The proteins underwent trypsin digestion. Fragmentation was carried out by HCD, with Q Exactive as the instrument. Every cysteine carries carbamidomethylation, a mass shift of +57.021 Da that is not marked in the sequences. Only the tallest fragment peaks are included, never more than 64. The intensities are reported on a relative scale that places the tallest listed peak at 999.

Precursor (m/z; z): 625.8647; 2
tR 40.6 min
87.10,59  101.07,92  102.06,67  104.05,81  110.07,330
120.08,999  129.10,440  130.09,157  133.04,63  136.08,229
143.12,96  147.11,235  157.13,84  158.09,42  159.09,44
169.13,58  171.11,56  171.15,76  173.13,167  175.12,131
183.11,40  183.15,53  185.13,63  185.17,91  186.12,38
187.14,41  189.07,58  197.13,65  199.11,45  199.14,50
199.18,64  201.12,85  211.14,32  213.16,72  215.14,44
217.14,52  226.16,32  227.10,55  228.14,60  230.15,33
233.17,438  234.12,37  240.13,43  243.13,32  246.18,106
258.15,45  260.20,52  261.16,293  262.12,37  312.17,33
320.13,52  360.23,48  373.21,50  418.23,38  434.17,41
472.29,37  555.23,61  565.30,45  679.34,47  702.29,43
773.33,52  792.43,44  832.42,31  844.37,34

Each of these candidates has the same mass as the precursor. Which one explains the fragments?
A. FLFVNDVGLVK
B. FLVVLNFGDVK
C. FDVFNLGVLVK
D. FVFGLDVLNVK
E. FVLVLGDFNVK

B.

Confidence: 0.99
Fragment matches:
- y(1), 147.11
- y(2), 246.18
- y(4), 418.23
- y(5), 565.30
- y(6), 679.34
- y(7), 792.43
- b(2), 261.16
- b(3), 360.23
- y(1)-H2O, 129.10
- y(1)-NH3, 130.09
- a(2), 233.17
- internal FGD, 320.13
- internal NFGD, 434.17
- imm. F, 120.08